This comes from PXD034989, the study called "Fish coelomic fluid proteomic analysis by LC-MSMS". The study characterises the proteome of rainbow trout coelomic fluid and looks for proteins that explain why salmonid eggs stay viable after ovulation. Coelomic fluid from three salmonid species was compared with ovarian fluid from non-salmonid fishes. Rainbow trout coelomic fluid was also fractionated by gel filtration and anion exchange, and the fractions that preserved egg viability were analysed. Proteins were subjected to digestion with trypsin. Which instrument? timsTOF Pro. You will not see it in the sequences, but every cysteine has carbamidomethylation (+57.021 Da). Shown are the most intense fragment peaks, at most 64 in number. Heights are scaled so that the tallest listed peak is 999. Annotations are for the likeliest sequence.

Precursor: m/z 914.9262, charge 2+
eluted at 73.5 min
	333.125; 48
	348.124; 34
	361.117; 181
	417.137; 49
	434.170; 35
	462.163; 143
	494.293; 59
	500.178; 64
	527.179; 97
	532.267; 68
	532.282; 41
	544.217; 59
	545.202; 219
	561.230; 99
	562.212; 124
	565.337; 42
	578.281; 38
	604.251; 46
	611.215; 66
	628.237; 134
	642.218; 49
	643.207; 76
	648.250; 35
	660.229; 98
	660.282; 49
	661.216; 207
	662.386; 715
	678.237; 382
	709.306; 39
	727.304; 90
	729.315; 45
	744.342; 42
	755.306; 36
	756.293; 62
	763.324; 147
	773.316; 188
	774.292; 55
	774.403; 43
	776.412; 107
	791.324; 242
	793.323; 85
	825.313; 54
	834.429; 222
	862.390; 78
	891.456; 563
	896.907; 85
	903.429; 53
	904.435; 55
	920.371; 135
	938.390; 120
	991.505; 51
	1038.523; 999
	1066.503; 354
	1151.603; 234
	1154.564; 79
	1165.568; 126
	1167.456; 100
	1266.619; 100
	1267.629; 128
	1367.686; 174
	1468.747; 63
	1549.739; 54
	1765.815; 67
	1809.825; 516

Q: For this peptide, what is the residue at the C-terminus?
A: Lysine, i.e. K.

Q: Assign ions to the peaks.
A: 494.293 is y4 | 565.337 is y5 | 662.386 is y6 | 834.429 is y8 | 891.456 is y9 | 1038.523 is y10 | 1151.603 is y11 | 1266.619 is y12 | 1367.686 is y13 | 1468.747 is y14 | 361.117 is b3 | 462.163 is b4 | 678.237 is b6 | 791.324 is b7 | 938.390 is b8 | 1167.456 is b11 | 545.202 is b5-H2O | 660.229 is b6-H2O | 661.216 is b6-NH3 | 773.316 is b7-H2O | 774.292 is b7-NH3 | 920.371 is b8-H2O | 333.125 is a3 | 434.170 is a4 | 763.324 is a7 | 348.124 is DMT internal | 1267.629 is y12 iso1

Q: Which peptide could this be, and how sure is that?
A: NDMTTDIFGGDPAYIAK
Conf.: 0.99

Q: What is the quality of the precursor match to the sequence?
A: The mass error is +1.6 ppm, as the calculated m/z is 914.9247.

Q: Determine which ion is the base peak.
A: The ion y10 accounts for m/z 1038.523: the last 10 residues (FGGDPAYIAK), charge 1+.

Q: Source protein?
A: Complement component C7 (c7a, A0A8C2HVT0, Cyprinus carpio), residues 389 to 405 (shared; other genes: 7).